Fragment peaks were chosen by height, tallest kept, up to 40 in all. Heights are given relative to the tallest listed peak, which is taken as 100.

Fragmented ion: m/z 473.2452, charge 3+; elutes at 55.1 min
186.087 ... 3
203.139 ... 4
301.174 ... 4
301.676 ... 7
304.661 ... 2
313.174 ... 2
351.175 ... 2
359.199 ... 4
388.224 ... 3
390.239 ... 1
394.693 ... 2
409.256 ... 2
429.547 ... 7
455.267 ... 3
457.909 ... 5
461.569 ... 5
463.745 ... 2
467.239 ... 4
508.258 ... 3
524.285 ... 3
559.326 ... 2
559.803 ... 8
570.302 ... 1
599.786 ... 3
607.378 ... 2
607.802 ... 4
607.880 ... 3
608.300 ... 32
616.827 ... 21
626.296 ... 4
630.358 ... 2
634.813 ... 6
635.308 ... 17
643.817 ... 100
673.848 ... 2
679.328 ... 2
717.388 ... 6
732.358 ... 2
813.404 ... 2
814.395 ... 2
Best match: ANNAKAMSARAEAI (99%)
Mods: none; Calculated mass: 1416.7143 Da; Intensity explained: 79%; Cleavages seen: 11 of 13; Source protein: Large ribosomal subunit protein eL29 (RPL29, P47914); Position in protein: 59-72; Organism: Homo sapiens; Measured neutral mass: 1416.714 Da
Ion assignments: b13++ at 643.82, b12++ at 608.30, y12++ at 616.83, b13-NH3++ at 635.31, y11++ at 559.80, y7 at 717.39, b13-H2O++ at 634.81, y2 at 203.14, y7++ at 359.20, parent-H2O+++ at 467.24, y10++ at 524.29, b12-NH3++ at 599.79, b2 at 186.09, b10++ at 508.26, y6 at 630.36, y5 at 559.33, b7++ at 351.18, y13++ at 673.85, b8++ at 394.69, b6 at 570.30

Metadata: Source species: Homo sapiens. Conditions of this sample: material: peripheral blood mononuclear cells; clinical group: acute myeloid leukemia; extract: HLA-bound peptides (immunoprecipitation). Which protease was used? None; the peptides were measured undigested. Acquired with CID fragmentation.